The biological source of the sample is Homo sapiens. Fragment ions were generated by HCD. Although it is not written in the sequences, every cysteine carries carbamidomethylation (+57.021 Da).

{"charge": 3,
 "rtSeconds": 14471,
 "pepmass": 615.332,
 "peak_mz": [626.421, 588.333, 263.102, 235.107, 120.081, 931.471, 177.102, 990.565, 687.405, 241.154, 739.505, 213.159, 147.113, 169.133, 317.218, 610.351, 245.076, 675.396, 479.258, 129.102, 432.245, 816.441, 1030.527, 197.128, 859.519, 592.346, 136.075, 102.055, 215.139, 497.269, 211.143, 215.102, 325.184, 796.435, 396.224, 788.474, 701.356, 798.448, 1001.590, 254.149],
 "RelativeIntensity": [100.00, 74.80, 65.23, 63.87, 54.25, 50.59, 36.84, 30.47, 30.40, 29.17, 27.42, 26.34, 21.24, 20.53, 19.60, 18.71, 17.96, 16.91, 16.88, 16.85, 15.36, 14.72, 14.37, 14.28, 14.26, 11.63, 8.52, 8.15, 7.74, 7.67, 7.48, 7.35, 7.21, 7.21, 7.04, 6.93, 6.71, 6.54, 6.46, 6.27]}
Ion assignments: 147.11 y1 +K, 317.22 y3 +VA, 432.25 y4 +D, 588.33 y6 +GV, 687.41 y7 +V, 816.44 y8 +E, 931.47 y9 +D, 1030.53 y10 +V, 701.36 b8, 129.10 y1-18, 796.44 b9-18, 177.10 a2, 254.15 int PVG, 325.18 int PVGA, 396.22 int PVGAA, 497.27 int PVGAAT, 102.06 Imm-E, 120.08 Imm-F
Suggested sequence: GFPVGAATLVDEVGVDVAK
Probability correct: 0.99
Could also be: none
PTMs: none; Elemental formula: C83H134N20O27; Monoisotopic mass: 1842.9727 Da; Bonds covered: 9 of 18; Taxon: Homo sapiens; Observed mass: 1842.974 Da; Order not fixed by the main ion series: G1-T8, G14-V15, V17-A18